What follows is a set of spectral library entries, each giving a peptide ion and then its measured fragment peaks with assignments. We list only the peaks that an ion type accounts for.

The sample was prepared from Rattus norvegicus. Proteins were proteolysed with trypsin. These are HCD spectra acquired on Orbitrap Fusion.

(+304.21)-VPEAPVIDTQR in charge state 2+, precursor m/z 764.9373
picco 158.093: 6 y(1)-NH3+
picco 169.134: 6 internal PV-CO
picco 175.119: 24 y(1)+
picco 197.129: 8 internal PV
picco 227.103: 7 internal PE
picco 230.114: 7 internal TQ
picco 286.151: 4 y(2)-NH3+
picco 298.140: 14 internal PEA
picco 303.177: 6 y(2)+
picco 305.214: 54 intact tag
picco 310.212: 4 internal PVI
picco 376.288: 86 a(1)+
picco 387.199: 5 y(3)-NH3+
picco 404.225: 86 y(3)+
picco 404.283: 100 b(1)+
picco 425.240: 12 internal PVID
picco 494.261: 8 internal PEAPV
picco 502.226: 4 y(4)-NH3+
picco 519.253: 7 y(4)+
picco 607.346: 5 internal PEAPVI
picco 630.379: 9 b(3)+
picco 701.416: 11 b(4)+
picco 828.458: 13 y(7)+
picco 899.495: 30 y(8)+
picco 1108.567: 4 y(10)-NH3+
picco 1125.590: 62 y(10)+
Estimated probability: 99%